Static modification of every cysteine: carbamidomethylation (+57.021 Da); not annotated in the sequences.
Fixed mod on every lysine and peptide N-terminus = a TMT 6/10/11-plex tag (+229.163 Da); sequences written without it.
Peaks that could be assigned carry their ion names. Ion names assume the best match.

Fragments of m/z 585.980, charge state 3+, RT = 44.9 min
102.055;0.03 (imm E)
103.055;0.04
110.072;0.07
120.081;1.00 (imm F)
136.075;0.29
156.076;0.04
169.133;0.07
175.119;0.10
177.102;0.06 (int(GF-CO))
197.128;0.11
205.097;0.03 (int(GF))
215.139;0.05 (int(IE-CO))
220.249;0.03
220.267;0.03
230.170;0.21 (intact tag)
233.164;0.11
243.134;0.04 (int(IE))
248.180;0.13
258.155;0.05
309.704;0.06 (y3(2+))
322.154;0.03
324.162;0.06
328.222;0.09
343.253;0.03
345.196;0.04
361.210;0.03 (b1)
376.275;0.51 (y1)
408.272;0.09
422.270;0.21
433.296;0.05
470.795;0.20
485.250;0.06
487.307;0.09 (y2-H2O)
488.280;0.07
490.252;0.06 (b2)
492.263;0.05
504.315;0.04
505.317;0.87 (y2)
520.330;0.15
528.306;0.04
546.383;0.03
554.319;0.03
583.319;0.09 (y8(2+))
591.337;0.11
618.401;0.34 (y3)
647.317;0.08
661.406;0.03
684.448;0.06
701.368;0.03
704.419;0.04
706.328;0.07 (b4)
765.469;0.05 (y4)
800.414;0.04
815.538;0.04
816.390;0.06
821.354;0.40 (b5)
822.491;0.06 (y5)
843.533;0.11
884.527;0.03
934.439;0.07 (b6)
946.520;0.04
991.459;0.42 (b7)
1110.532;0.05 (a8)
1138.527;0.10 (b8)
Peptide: METN(+0.98)DLGFIEK (firm, 98%)
PTMs: deamidation on N4
Calculated monoisotopic mass: 1754.9166 Da
Bonds covered: 10 of 10
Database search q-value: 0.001
Neutral mass: 1754.918 Da

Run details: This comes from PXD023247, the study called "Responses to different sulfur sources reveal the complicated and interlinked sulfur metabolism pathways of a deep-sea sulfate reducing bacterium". Sample source (organism): Oceanidesulfovibrio marinus. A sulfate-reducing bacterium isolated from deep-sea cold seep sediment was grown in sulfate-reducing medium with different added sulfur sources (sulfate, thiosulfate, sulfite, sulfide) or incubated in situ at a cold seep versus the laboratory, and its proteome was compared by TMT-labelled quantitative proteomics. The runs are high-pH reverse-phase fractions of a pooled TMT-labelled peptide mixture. Conditions of this sample: run type: fraction series; strain: CS1; material: cells. Protease used: trypsin. Acquired on Q Exactive Plus with HCD.